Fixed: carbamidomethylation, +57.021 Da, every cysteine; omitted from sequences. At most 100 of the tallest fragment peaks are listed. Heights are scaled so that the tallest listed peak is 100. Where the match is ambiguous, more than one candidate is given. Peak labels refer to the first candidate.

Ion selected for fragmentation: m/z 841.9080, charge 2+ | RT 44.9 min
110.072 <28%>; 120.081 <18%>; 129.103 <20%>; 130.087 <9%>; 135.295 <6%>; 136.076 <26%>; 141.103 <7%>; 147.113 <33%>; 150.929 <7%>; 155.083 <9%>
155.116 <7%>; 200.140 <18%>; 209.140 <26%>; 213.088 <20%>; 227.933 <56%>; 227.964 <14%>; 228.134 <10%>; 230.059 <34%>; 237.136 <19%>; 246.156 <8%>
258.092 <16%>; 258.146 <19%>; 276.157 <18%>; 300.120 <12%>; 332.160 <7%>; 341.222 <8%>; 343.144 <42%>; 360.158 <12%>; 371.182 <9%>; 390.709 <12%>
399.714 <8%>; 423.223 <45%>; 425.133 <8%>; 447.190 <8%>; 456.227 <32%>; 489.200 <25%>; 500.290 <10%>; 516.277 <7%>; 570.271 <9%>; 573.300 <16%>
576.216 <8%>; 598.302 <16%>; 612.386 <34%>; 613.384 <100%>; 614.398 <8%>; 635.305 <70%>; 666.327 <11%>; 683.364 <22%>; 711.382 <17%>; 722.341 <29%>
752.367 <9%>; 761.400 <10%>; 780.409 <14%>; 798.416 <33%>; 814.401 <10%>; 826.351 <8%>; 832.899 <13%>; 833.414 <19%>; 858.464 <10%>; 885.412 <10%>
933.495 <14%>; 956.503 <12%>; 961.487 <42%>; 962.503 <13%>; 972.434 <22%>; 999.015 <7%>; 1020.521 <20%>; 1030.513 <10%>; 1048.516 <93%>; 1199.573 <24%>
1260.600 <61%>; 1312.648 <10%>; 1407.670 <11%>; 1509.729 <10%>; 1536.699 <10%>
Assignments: none made
Sequence: no reliable match
Precursor neutral mass: 1681.801 Da

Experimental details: The study covers Mus musculus and Heterocephalus glaber. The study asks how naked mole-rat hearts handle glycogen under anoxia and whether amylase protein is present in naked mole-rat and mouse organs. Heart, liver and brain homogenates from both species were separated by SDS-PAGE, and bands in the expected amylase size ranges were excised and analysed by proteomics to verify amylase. Experimental condition: extract: in-gel tryptic digest. Proteolysis was carried out with trypsin. Precursors were fragmented using HCD; instrument: Orbitrap Exploris 480.